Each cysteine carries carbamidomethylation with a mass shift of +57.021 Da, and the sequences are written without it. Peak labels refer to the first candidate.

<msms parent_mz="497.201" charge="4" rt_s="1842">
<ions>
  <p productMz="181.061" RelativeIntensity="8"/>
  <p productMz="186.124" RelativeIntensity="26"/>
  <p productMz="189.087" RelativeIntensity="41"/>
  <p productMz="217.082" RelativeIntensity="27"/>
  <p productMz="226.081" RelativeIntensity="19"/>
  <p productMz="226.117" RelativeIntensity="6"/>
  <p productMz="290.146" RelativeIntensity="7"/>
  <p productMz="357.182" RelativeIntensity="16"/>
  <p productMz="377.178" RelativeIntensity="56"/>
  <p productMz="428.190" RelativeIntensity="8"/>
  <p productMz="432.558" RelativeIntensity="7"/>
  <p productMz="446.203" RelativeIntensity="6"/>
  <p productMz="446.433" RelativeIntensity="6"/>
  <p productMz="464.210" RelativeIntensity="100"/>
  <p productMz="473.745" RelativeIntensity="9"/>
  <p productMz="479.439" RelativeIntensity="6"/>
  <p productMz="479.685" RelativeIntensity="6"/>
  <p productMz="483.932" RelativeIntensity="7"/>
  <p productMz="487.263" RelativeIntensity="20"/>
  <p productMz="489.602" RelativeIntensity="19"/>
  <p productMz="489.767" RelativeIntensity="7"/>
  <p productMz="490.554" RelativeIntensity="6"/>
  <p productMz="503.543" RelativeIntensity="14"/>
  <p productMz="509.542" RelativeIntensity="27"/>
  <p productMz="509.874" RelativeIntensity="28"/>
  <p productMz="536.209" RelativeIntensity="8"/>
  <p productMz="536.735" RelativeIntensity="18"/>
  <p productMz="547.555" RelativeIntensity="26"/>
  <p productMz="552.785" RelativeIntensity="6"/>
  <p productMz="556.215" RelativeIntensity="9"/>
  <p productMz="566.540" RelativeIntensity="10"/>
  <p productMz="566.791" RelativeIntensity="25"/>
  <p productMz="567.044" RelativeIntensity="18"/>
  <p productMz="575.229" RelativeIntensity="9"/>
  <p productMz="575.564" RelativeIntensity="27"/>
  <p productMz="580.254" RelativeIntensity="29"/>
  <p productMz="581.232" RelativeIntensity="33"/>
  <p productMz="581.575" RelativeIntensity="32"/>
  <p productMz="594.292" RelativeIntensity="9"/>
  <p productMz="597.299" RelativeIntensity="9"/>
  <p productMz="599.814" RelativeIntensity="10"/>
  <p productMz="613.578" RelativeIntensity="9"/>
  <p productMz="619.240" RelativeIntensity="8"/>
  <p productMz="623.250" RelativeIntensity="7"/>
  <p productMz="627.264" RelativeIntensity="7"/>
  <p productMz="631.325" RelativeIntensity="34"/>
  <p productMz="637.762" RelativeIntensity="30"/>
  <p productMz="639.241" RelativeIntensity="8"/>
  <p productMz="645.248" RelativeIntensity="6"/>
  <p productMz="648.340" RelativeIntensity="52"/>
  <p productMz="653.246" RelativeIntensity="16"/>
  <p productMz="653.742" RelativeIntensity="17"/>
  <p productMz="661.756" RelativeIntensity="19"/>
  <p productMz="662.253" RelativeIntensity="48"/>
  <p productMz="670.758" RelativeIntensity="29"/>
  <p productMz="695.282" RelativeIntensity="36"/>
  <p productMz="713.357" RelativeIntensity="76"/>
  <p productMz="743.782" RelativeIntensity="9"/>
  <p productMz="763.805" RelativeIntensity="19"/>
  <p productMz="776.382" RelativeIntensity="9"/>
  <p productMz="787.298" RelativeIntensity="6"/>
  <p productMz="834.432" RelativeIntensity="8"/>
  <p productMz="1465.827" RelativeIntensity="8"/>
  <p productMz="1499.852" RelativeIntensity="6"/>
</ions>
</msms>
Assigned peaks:
y2+ +DR 290.146
y3+ +S 377.178
y4+ +S 464.210
y5+ +Y 627.264
y9++ 536.735
y10++ +S 580.254
y11++ +D 637.762
y12++ +D 695.282
y13++ +H 763.805
y13+++ 509.542
y15+++ +TN(deam) 581.575
y4-H2O+ 446.203
b2-H2O+ 226.081
y13+++ isotope 509.874
Peptide: ENTN(deam)HDDSSRDSYSSDR - low; ENTNHDDSSRDSYSSDR picked at isotope +1 - very low; EN(deam)TNHDDSSRDSYSSDR - very low
Organism: Homo sapiens

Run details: The sample was sourced from Homo sapiens. Experimental condition: material: cell lysate tryptic digest; method: 1D RP UHPLC-MS/MS, 480 min gradient. The digesting enzyme was trypsin. Precursors were fragmented using HCD.